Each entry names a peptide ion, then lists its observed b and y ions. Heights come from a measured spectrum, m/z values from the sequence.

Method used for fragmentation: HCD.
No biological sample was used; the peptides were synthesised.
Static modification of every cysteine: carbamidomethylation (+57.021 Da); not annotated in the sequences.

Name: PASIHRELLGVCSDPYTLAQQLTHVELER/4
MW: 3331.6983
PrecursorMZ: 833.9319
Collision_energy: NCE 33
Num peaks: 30
169.0972 93 b2
175.1190 85 y1
256.1292 33 b3
391.7114 16 y6^2+
396.2116 35 b7^2+
417.2456 17 y3
452.7536 33 b8^2+
509.2956 30 b9^2+
537.8063 65 b10^2+
546.2882 51 y4
587.3406 14 b11^2+
645.3566 41 y5
662.3544 33 y11^2+
667.3409 22 y17^3+
667.3559 22 b12^2+
768.3854 88 b14^2+
782.4155 40 y6
791.4158 21 b7
883.4632 69 y7
899.4783 100 y15^2+
904.4999 23 b8
956.9918 20 y16^2+
996.5472 45 y8
1000.5078 34 y17^2+
1005.5093 28 b18^2+
1026.5327 24 y26^3+
1074.6055 26 b10
1124.6058 35 y9
1252.6644 42 y10
1323.7015 43 y11

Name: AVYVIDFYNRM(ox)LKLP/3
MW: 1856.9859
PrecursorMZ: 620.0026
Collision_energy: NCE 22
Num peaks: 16
116.0706 3 y1
171.1128 22 b2
229.1547 2 y2
334.1761 12 b3
357.2496 1 y3
433.2445 7 b4
525.7919 1 y8^2+
546.3286 2 b5
599.3260 7 y9^2+
656.8395 13 y10^2+
713.3816 48 y11^2+
762.9158 30 y12^2+
815.4265 1 b13^2+
844.4474 100 y13^2+
871.9686 4 b14^2+
893.9816 1 y14^2+

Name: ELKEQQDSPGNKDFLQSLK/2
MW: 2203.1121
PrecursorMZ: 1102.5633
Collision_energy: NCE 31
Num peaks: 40
147.1128 23 y1
243.1339 7 b2
260.1969 14 y2
347.2289 74 y3
371.2289 18 b3
475.2875 53 y4
500.2715 55 b4
588.3715 32 y5
628.3301 25 b5
735.4399 59 y6
756.3887 14 b6
808.8812 7 b14^2+
850.4669 32 y7
852.9312 12 y15^2+
865.4232 4 b15^2+
871.4156 58 b7
917.4525 29 y16^2+
929.4525 8 b16^2+
958.4476 32 b8
972.9685 20 b17^2+
978.5618 20 y8
981.5000 53 y17^2+
1029.5105 24 b18^2+
1038.0420 14 y18^2+
1055.5004 3 b9
1092.6047 10 y9
1112.5219 5 b10
1149.6262 18 y10
1226.5648 9 b11
1246.6790 100 y11
1333.7111 86 y12
1354.6598 5 b12
1448.7380 36 y13
1469.6866 16 b13
1576.7965 19 y14
1616.7551 6 b14
1704.8551 11 y15
1729.8391 13 b15
1833.8977 13 y16
1857.8977 10 b16

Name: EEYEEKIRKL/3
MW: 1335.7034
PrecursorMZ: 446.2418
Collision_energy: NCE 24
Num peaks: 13
132.1019 8 y1
259.0925 4 b2
329.2421 7 y5^2+
393.7634 21 y6^2+
416.2980 2 y3
422.1558 1 b3
458.2847 31 y7^2+
529.3820 4 y4
539.8164 100 y8^2+
603.3117 32 b9^2+
604.3377 15 y9^2+
657.4770 2 y5
786.5196 2 y6